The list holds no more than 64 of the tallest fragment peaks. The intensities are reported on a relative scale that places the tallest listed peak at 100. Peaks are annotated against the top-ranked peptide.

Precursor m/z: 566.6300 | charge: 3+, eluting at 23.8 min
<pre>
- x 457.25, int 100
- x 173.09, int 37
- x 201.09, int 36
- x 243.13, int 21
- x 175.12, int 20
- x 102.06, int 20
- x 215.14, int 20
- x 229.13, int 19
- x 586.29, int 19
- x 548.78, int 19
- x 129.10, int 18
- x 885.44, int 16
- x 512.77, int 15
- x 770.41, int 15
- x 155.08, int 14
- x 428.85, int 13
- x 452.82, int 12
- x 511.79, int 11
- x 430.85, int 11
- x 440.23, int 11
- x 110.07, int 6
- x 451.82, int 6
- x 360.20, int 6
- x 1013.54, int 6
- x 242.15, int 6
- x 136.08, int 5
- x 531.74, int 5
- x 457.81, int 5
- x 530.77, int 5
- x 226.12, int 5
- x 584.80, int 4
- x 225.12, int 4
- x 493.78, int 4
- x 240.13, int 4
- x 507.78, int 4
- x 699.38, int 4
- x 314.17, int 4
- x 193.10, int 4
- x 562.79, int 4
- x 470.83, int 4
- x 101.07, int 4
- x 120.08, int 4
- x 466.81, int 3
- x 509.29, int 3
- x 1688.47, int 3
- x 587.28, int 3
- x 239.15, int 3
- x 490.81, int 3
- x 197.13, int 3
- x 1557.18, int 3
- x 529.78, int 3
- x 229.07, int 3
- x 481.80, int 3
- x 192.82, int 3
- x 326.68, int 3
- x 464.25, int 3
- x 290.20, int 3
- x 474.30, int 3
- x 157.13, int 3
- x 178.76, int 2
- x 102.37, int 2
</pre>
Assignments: 175.12 is y1, 360.20 is y3, 457.25 is y4, 229.13 is y4++, 586.29 is y5, 699.38 is y6, 770.41 is y7, 885.44 is y8, 1013.54 is y9, 201.09 is b2, 314.17 is b3, 440.23 is y4-NH3, 562.79 is y10-H2O++, 173.09 is a2, 155.08 is int(PG), 215.14 is int(EL-CO), 225.12 is int(EL-H2O), 243.13 is int(EL), 101.07 is imm(Q), 102.06 is imm(E)
Candidates: {"AELEIQ(+0.98)KDALEPGQR": "medium, 65%", "AELEIQKDALEPGQR as its M+1 isotope": "very low, 35%"}
Deamidation and a 13C precursor both add about 1 Da.
Source protein: Adenine phosphoribosyltransferase (APRT, P07741); Location: 108-122; Species: Homo sapiens; Observed mass: 1696.868 Da

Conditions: The sample was taken from Homo sapiens. Sample conditions: material: breast tissue section, tumor-distant; clinical group: breast adenocarcinoma; method: label-free LC-MS/MS, Q Exactive. Protease: trypsin. Fragmentation | HCD.